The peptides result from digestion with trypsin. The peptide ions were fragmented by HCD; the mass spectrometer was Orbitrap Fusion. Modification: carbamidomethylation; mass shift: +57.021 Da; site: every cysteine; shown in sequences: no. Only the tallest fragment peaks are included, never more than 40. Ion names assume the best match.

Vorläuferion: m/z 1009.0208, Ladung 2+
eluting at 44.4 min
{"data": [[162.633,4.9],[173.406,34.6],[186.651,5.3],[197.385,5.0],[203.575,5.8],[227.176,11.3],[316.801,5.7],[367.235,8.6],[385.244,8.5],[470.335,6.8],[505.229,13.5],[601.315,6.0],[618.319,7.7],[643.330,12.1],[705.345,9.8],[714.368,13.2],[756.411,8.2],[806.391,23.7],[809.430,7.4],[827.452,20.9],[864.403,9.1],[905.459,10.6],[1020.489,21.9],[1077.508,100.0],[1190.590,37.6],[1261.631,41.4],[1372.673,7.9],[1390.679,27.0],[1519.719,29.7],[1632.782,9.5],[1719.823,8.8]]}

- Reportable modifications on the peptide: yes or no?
  Yes (deamidation on N11).

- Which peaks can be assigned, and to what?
  227.176 is b2 | 367.235 is b4-H2O | 385.244 is b4 | 505.229 is y4 | 618.319 is y5 | 705.345 is y6 | 756.411 is b7 | 806.391 is y7 | 809.430 is b8-H2O | 827.452 is b8 | 905.459 is y8 | 1020.489 is y9 | 1077.508 is y10 | 1190.590 is y11 | 1261.631 is y12 | 1372.673 is y13-H2O | 1390.679 is y13 | 1519.719 is y14 | 1632.782 is y15 | 1719.823 is y16

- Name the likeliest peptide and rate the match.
  LIASLEEALGN(deam)VTSLDQDK, secure

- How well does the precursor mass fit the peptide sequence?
  Calculation gives m/z 1009.0204, hence an error of +0.4 ppm.

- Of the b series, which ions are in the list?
  b2, b4, b7 and b8.